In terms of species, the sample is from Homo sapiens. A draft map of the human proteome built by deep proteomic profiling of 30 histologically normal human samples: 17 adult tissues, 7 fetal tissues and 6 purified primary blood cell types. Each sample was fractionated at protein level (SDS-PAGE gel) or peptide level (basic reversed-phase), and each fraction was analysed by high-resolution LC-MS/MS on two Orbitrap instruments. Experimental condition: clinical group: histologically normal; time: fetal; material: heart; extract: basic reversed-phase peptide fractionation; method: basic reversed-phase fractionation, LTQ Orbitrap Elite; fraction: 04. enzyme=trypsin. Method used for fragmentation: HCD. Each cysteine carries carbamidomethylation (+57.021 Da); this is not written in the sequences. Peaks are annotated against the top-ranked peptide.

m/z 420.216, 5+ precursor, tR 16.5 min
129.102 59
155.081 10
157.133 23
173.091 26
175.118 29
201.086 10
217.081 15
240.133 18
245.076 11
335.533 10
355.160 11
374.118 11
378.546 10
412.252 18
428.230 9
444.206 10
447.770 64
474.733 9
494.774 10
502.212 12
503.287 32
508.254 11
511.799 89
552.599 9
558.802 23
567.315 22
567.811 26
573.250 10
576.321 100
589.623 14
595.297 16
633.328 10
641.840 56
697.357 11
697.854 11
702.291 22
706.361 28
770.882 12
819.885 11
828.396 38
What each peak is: 157.13 = a2, 173.09 = internal AE-CO, 175.12 = y1, 201.09 = internal AE, 217.08 = internal DE-CO, 245.08 = internal DE, 374.12 = internal DEE, 412.25 = y6 2+, 428.23 = y10 3+, 444.21 = internal AEKD, 447.77 = y7 2+, 502.21 = internal EKDE, 503.29 = y8-NH3 2+, 511.80 = y8 2+, 552.60 = y13 3+, 567.32 = y9-H2O 2+, 567.81 = y9-NH3 2+, 576.32 = y9 2+, 595.30 = y14 3+, 633.33 = y10-NH3 2+, 641.84 = y10 2+, 697.36 = y11-H2O 2+, 697.85 = y11-NH3 2+, 706.36 = y11 2+, 770.88 = y12 2+, 819.89 = y13-NH3 2+, 828.40 = y13 2+
Peptide: LAEKDEEMEQAKRNHLR
Reliability: 99%
Modifications: none | Molecular formula: C86H145N29O30S | Theoretical neutral mass: 2096.0433 Da | Share of listed intensity explained: 77% | From protein: Myosin-7 (MYH7, P12883) | Protein's organism: Homo sapiens | Precursor neutral mass: 2096.044 Da | Order not fixed by the main ion series: L1-E3, K12-L16